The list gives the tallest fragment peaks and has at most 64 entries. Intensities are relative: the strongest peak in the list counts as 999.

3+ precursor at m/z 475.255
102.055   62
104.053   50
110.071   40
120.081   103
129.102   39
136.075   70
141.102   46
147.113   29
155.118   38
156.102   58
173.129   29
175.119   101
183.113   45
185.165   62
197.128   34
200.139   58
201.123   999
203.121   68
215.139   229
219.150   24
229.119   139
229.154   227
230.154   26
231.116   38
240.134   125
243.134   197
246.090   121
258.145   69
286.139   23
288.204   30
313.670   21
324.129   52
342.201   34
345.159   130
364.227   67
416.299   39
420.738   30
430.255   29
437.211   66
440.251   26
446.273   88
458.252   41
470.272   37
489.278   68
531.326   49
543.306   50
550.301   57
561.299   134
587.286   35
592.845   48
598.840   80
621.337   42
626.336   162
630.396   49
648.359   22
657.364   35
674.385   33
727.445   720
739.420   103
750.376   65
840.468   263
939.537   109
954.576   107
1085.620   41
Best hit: DHAIIAEIDGTIR
Certainty: highly likely
Chemical formula: C61H102N18O21 | Calculated monoisotopic mass: 1422.7467 Da | Matched intensity: 13% | Bond coverage: 9 of 12 | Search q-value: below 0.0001 | Neutral mass: 1422.743 Da
Fragment assignments: 175.119 = y1, 288.204 = y2, 446.273 = y4, 561.299 = y5, 674.385 = y6, 324.129 = b3, 437.211 = b4, 550.301 = b5, 621.337 = b6, 750.376 = b7, 657.364 = y6-NH3, 102.055 = imm. E, 110.071 = imm. H

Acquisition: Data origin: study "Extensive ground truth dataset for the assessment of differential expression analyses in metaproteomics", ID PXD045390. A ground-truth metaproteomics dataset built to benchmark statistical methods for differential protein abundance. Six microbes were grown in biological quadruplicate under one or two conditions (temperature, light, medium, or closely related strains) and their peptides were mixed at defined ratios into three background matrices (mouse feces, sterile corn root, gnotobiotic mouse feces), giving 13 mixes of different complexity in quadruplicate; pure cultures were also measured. Proteolytic enzyme: trypsin. The instrument in this experiment was Orbitrap Exploris 480; ions were fragmented by HCD.